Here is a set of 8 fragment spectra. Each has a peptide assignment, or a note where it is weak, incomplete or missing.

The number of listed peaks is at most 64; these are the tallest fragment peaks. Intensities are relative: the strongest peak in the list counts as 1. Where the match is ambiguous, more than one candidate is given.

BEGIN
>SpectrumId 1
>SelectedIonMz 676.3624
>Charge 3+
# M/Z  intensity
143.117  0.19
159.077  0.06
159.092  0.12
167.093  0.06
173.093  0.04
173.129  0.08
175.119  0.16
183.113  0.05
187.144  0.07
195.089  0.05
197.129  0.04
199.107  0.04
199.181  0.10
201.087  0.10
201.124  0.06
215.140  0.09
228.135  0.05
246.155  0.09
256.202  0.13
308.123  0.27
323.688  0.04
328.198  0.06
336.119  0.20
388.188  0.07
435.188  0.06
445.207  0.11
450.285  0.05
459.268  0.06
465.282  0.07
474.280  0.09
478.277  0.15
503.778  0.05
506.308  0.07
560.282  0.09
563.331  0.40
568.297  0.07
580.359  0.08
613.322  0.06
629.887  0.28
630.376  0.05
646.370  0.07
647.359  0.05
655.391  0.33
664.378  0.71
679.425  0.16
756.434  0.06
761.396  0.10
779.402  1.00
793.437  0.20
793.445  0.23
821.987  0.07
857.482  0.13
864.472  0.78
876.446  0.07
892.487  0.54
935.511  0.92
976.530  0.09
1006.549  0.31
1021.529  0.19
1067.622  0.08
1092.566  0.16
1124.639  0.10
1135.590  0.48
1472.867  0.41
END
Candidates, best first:
1) ILGH(+57.02)PAFAAAELDTGFIAR (65%)
2) (+57.02)-ILGHPAFAAAELDTGFIAR (5%)
Interpreted peaks (best match):
ion	m/z
int TG	159.08
int AE-CO	173.09
y1	175.12
a2	199.18
int AE	201.09
y2	246.16
a3	256.20
b6++	323.69
a4	450.29
b4	478.28
b10++	503.78
y4	506.31
y5	563.33
b11++	568.30
b6	646.37
y6-NH3	647.36
y6	664.38
b15++	761.40
y7	779.40
b7	793.44
b8	864.47
y8	892.49
b9	935.51
b10	1006.55
y9	1021.53
y10	1092.57
b11	1135.59

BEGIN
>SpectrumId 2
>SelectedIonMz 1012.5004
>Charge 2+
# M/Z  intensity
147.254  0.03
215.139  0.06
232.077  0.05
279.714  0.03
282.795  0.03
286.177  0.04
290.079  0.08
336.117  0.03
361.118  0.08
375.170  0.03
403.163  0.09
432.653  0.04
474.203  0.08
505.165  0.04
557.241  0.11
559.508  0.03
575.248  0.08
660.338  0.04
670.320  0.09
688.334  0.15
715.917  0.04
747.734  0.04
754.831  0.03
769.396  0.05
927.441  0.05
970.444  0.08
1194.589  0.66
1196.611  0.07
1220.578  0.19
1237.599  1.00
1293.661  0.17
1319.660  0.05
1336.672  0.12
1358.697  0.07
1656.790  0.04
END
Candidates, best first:
1) TLAC(+57.02)EIVPAVC(+57.02)GSSFK(+43.01)NK (35%)
Interpreted peaks:
ion	m/z
b2	215.14
int AC(+57.02)	232.08
b3	286.18
int C(+57.02)E	290.08
int AC(+57.02)E	361.12
int C(+57.02)EI	403.16
int LAC(+57.02)E	474.20
b5-H2O	557.24
b5	575.25
a6	660.34
b6-H2O	670.32
b6	688.33
b7-H2O	769.40
y8	970.44
y11-NH3	1220.58
y11	1237.60
y12	1336.67

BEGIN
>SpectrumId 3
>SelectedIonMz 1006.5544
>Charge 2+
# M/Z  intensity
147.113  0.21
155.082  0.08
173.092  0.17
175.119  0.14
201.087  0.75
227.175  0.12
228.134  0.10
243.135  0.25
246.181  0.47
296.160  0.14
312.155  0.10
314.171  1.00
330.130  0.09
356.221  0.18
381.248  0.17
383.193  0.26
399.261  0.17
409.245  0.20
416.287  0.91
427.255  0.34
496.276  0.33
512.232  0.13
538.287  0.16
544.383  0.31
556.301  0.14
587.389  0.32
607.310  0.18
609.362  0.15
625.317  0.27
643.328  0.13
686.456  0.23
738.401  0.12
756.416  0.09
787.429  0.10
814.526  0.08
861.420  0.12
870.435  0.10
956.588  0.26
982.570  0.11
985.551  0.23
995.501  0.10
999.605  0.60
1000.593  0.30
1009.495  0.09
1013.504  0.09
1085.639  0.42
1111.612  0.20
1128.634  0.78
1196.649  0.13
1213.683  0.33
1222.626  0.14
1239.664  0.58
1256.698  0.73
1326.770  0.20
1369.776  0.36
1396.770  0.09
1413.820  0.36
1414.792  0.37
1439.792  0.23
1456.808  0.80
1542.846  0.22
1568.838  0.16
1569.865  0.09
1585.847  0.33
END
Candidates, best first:
1) EALLESLQEGQQVK(+43.01)GIVK (90%)
Interpreted peaks:
ion	m/z
y1	147.11
a2	173.09
b2	201.09
int LL	227.18
int QV	228.13
int LE	243.14
y2	246.18
b3-H2O	296.16
b3	314.17
int LLE	356.22
y4-NH3	399.26
b4-H2O	409.25
y4	416.29
b4	427.26
b5-H2O	538.29
b5	556.30
y5	587.39
b6-H2O	625.32
b6	643.33
y6	686.46
b7-H2O	738.40
b7	756.42
y7	814.53
y9-NH3	982.57
b9-H2O	995.50
y9	999.61
y9 13C	1000.59
b9	1013.50
y10-NH3	1111.61
y10	1128.63
y11-NH3	1239.66
y11	1256.70
y12	1369.78
y13-NH3	1439.79
y13	1456.81
y14-NH3	1568.84
y14-NH3 13C	1569.87
y14	1585.85

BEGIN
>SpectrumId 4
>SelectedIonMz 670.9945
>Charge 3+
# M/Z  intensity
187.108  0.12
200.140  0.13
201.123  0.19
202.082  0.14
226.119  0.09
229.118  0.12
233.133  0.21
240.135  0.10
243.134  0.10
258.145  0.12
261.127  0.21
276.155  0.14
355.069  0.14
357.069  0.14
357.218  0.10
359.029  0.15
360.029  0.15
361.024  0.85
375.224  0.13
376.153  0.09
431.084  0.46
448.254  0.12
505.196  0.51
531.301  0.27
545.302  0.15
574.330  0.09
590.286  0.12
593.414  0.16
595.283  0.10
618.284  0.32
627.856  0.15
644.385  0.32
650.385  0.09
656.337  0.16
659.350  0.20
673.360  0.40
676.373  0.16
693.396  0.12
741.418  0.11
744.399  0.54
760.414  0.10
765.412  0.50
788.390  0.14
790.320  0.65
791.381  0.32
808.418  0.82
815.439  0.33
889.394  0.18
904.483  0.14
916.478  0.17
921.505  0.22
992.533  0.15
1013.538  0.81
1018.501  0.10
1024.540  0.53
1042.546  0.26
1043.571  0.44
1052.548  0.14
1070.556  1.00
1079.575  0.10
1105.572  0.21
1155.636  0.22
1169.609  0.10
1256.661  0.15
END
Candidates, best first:
1) M(+15.99)LDEIGDVSNIDK(+43.01)FVEK (90%)
Interpreted peaks:
ion	m/z
a2	233.13
y2-H2O	258.15
b2	261.13
y2	276.16
y3-H2O	357.22
y3	375.22
b3	376.15
b4	505.20
a5	590.29
b5	618.28
y5-NH3	676.37
y5	693.40
b7	790.32
y6	808.42
b8	889.39
y7-NH3	904.48
y7	921.51

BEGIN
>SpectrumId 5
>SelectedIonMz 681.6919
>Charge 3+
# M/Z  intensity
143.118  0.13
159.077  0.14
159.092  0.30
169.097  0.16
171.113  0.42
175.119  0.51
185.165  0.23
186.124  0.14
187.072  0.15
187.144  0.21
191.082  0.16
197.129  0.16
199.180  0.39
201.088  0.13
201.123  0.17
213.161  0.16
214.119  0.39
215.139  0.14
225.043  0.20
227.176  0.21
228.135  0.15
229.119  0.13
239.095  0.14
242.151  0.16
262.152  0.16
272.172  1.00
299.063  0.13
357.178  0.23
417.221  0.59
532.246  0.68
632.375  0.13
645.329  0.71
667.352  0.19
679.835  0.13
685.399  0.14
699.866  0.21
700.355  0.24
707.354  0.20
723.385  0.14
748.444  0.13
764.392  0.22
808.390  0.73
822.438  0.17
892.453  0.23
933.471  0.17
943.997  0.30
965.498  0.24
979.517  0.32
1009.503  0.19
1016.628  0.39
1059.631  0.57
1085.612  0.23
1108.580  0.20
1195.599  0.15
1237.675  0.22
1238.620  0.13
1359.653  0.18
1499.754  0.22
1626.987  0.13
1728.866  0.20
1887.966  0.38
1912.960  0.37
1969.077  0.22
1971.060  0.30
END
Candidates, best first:
1) LGADVVIHSATK(+43.01)YIDGQGR (80%)
Interpreted peaks:
ion	m/z
a2	143.12
b2	171.11
y1	175.12
b3	242.15
b4	357.18
y4	417.22
y5	532.25
y6	645.33
y12-NH3++	679.84
b13++	699.87
b13++ 13C	700.36
y7	808.39
y16-H2O++	892.45
y18++	965.50
y8	979.52
y11	1238.62
y18-NH3	1912.96

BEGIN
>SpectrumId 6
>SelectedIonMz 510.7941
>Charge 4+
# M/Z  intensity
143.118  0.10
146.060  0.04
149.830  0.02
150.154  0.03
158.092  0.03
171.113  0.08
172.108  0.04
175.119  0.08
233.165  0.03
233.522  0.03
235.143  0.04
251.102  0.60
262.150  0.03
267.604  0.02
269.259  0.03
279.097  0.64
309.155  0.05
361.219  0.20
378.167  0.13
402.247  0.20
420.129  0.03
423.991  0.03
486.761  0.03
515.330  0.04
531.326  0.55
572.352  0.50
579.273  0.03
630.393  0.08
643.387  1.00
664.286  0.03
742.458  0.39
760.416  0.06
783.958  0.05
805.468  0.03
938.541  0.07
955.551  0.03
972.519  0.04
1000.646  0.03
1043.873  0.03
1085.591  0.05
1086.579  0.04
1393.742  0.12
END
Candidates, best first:
1) IGIM(+15.99)PGHIHLPGK(+43.01)VGIVSR (80%)
2) IGIMP(+15.99)GHIHLPGK(+43.01)VGIVSR (5%)
Interpreted peaks (best match):
ion	m/z
a2	143.12
y1-NH3	158.09
b2	171.11
y3-H2O++	172.11
y1	175.12
y2	262.15
y3	361.22
b9++	486.76
y5	531.33
y6	630.39
y15++	805.47
y9-NH3	938.54
b9	972.52
b10	1085.59
b10 13C	1086.58
b13-NH3	1393.74

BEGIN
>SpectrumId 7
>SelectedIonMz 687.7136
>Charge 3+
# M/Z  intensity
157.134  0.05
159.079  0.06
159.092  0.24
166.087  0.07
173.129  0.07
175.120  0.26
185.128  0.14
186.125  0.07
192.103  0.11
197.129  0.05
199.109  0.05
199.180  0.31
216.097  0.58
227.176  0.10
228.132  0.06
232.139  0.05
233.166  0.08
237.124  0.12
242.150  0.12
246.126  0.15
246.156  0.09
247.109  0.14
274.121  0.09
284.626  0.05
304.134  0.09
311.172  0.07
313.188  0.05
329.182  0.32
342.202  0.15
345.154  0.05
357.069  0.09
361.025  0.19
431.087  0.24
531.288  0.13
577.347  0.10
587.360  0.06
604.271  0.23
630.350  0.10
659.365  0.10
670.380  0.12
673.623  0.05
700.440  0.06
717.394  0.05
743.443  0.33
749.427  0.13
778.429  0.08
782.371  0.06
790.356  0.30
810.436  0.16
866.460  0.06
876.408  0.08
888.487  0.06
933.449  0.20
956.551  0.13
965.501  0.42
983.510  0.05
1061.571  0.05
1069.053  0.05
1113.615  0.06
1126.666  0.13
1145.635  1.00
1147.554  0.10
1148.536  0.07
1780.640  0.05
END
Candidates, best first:
1) TNLIGM(+15.99)GVLPLEFKPGTTR isolated at M+1 (90%)
Interpreted peaks:
ion	m/z
y1	175.12
b2	216.10
int M(+15.99)GV	304.13
b3-H2O	311.17
b3	329.18
y5	531.29
y12-H2O++	670.38
y16++	866.46
y10	1145.64

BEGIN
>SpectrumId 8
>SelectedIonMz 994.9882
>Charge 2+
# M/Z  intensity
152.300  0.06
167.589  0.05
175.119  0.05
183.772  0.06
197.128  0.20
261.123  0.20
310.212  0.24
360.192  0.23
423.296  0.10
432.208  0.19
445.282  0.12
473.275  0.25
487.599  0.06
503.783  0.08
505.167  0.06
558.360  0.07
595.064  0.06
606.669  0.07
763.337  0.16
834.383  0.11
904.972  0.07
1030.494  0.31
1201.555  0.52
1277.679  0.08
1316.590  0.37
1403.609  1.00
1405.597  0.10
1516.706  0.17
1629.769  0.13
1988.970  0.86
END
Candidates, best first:
1) YPVLLSN(+0.98)GNPVASGSEGNGR (99%)
Interpreted peaks:
ion	m/z
y1	175.12
int PV	197.13
b2	261.12
int PVL	310.21
b3	360.19
int PVLL	423.30
a4	445.28
b4	473.28
y8	763.34
y9	834.38
y11	1030.49
y13	1201.56
y14	1316.59
y15	1403.61
y16	1516.71
y17	1629.77
prec	1988.97

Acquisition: The sample was obtained from Pseudomonas aeruginosa BWHPSA046. Target proteins of the cyclophostin/cyclipostin analog inhibitor probe CyC32yne were captured from a total lysate of Pseudomonas aeruginosa PAO1 by click-chemistry activity-based protein profiling. Probe-treated lysate was compared with a DMSO control lysate by label-free proteomics. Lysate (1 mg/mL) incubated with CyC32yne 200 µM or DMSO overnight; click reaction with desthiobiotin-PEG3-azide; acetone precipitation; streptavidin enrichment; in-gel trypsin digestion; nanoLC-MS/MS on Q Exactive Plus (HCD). Digestion enzyme: trypsin. Mass spectrometer used: Q Exactive Plus. Fragment m/z values are singly charged equivalents where a charge could be assigned, and as recorded otherwise.